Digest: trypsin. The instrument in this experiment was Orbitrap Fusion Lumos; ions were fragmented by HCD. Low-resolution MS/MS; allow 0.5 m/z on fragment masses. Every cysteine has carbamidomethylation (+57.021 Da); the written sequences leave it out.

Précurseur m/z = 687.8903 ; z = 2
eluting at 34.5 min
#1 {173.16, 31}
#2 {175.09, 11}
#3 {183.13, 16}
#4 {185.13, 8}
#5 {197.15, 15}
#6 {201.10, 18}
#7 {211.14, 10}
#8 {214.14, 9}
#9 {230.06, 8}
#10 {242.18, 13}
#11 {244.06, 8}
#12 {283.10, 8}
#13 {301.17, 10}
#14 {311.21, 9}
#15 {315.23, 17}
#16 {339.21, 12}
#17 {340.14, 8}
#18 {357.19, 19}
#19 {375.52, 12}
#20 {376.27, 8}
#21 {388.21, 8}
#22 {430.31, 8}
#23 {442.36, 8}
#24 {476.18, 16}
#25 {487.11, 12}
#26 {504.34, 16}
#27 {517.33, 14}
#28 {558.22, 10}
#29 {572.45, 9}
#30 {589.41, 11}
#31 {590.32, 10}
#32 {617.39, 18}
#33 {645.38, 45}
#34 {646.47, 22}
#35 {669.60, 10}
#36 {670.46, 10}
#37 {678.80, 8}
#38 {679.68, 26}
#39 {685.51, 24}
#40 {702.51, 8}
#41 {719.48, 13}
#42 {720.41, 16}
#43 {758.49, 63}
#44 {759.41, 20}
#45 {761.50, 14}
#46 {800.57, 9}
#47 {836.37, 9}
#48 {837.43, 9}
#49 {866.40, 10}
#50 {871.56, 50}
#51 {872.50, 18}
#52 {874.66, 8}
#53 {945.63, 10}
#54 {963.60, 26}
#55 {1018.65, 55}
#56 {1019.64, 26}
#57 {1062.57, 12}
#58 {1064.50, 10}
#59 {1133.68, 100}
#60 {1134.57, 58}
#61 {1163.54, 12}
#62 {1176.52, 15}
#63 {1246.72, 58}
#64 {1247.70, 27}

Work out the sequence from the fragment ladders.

A neutral mass of 1373.766 Da follows from the precursor at m/z 687.8903 with charge 2+.

Here is the y series, read from the C-terminus and starting from water plus a proton (19.018):
y1 175.09: +156.07 = R
y3 388.21: +213.12 = perhaps G + R, or N + V (order unknown)
y4 517.33: +129.12 = E
y5 645.38: +128.05 = K/Q
y6 758.49: +113.11 = L/I
y7 871.56: +113.07 = L/I
y8 1018.65: +147.09 = F
y9 1133.68: +115.03 = D
y10 1246.72: +113.04 = L/I
Difference between MH+ and the last y ion: 128.05 = K/Q

Here is the b series, read from the N-terminus and starting from a proton (1.007):
b2 242.18: +241.17 = perhaps K/Q + L/I (order unknown)
b3 357.19: +115.01 = D
b4 504.34: +147.15 = F
b5 617.39: +113.05 = L/I

Putting the steps together: (K/Q)LDFLL(K/Q)E[gap 213.12]R. This is not a full sequence. Leu and Ile weigh the same, so both are written L.

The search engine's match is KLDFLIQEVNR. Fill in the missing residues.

213.12: VN, 213.111 by calculation
The peptide's calculated mass is 1373.767 Da.

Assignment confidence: 99%
Assignments: 175.09 y1, 242.18 b2, 339.21 b3-H2O, 357.19 b3, 388.21 y3, 504.34 b4, 517.33 y4, 589.41 a5, 617.39 b5, 645.38 y5, 646.47 y5 isotope, 678.80 precursor-H2O(2+), 702.51 a6, 758.49 y6, 759.41 y6 isotope, 871.56 y7, 872.50 y7 isotope, 1018.65 y8, 1019.64 y8 isotope, 1133.68 y9, 1134.57 y9 isotope, 1246.72 y10, 1247.70 y10 isotope